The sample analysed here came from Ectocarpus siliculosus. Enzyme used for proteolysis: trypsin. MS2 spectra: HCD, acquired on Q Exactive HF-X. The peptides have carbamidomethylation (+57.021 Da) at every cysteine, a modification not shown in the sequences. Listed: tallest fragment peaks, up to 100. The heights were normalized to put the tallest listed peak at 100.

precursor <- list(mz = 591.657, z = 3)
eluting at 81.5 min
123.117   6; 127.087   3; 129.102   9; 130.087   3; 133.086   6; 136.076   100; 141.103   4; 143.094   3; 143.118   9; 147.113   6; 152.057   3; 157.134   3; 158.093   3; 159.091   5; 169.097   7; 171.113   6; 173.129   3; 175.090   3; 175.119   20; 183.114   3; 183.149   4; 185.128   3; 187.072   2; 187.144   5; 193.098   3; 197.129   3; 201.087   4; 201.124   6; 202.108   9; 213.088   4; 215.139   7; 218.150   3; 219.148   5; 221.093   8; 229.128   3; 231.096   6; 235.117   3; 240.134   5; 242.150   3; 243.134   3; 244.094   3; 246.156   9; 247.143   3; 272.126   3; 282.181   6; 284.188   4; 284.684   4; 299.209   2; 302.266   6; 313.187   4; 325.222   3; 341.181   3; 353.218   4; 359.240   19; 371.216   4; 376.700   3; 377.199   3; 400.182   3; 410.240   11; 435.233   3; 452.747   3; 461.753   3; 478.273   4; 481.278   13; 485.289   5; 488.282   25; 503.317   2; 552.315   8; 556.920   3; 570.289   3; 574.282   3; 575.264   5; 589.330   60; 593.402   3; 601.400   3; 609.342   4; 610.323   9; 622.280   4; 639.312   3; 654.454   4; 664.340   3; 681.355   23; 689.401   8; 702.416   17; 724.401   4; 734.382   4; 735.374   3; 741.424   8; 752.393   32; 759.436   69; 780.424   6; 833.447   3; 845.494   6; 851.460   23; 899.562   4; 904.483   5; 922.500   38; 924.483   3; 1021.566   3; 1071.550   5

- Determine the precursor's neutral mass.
  M = (m/z − 1.00728) × 3 = 1771.949 Da.

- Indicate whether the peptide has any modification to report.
  No, nothing to report.

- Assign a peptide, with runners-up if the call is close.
  APALQAEAVYGLTELAR
How sure: firm, 99%

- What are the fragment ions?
  m/z 136.076: immonium Y
m/z 759.436: y7
m/z 589.330: y5
m/z 922.500: y8
m/z 752.393: b8
m/z 488.282: y4
m/z 851.460: b9
m/z 681.355: b7
m/z 175.119: y1
m/z 359.240: y3
m/z 702.416: y6
m/z 481.278: b5
m/z 410.240: internal PALQ
m/z 143.118: internal AV-CO
m/z 246.156: y2
m/z 610.323: internal PALQAE
m/z 221.093: internal YG
m/z 552.315: b6
m/z 741.424: y7-H2O
m/z 215.139: internal LT
m/z 169.097: b2
m/z 171.113: internal AV
m/z 282.181: internal PAL
m/z 231.096: internal TE
m/z 1071.550: b11
m/z 904.483: y8-H2O
m/z 240.134: b3
m/z 187.144: internal LT-CO
m/z 313.187: internal ALQ
m/z 201.087: internal AE
m/z 141.103: a2
m/z 353.218: b4
m/z 213.088: internal TE-H2O
m/z 371.216: y7-H2O(2+)
m/z 724.401: a8
m/z 734.382: b8-H2O
m/z 157.134: internal AL-CO
m/z 158.093: y1-NH3
m/z 452.747: y8-H2O(2+)
m/z 229.128: y2-NH3
m/z 185.128: internal AL
m/z 197.129: internal LT-H2O
m/z 242.150: internal LQ
m/z 400.182: internal QAEA
m/z 735.374: b8-NH3
m/z 193.098: internal YG-CO
m/z 272.126: internal AEA
m/z 833.447: b9-H2O
m/z 243.134: internal EL
m/z 325.222: a4
m/z 1021.566: y9
m/z 461.753: y8(2+)